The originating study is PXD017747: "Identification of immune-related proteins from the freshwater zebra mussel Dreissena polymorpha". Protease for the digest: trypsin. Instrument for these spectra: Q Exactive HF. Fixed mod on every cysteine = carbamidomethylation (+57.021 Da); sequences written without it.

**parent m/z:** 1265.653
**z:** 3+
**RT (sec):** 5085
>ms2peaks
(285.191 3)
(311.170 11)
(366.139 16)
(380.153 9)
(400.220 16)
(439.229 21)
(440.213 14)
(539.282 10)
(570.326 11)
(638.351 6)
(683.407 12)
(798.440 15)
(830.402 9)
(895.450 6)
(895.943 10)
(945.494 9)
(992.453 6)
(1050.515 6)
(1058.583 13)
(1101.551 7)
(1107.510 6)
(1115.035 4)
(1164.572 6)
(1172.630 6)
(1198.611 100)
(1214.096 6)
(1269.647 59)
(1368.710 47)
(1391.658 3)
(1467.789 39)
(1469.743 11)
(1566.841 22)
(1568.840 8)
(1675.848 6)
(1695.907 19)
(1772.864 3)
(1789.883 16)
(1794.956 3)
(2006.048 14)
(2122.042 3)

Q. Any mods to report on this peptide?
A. No, none to report.

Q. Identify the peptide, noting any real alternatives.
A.
1. KGVDGIIDFINKDCVDPNVEVVVAPSAIYLDYTR | confident

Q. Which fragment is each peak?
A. 439.23 is y_3, 830.40 is y_6, 1101.55 is y_9, 1198.61 is y_10, 1269.65 is y_11, 1368.71 is y_12, 1467.79 is y_13, 1566.84 is y_14, 1695.91 is y_15, 1794.96 is y_16, 2006.05 is y_18, 285.19 is b_3, 400.22 is b_4, 570.33 is b_6, 683.41 is b_7, 798.44 is b_8, 945.49 is b_9, 1058.58 is b_10, 1172.63 is b_11, 1789.88 is b_16, 895.45 is b_16++, 1050.52 is b_19++, 1115.04 is b_20++, 1164.57 is b_21++, 1214.10 is b_22++, 440.21 is b_5-NH3, 1772.86 is b_16-NH3, 311.17 is internal-PNV, 539.28 is internal-PNVEV, 638.35 is internal-PNVEVV

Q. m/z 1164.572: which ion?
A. The peak at m/z 1164.572 is the ion b_21++, which here means the first 21 residues (KGVDGIIDFINKDCVDPNVEV), charge 2+.

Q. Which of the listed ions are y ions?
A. y3, y6, y9, y10, y11, y12, y13, y14, y15, y16 and y18.

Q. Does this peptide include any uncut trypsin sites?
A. 2, after K1 and K12.

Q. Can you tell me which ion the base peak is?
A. It is y_10 at m/z 1198.611: the last 10 residues (PSAIYLDYTR), charge 1+.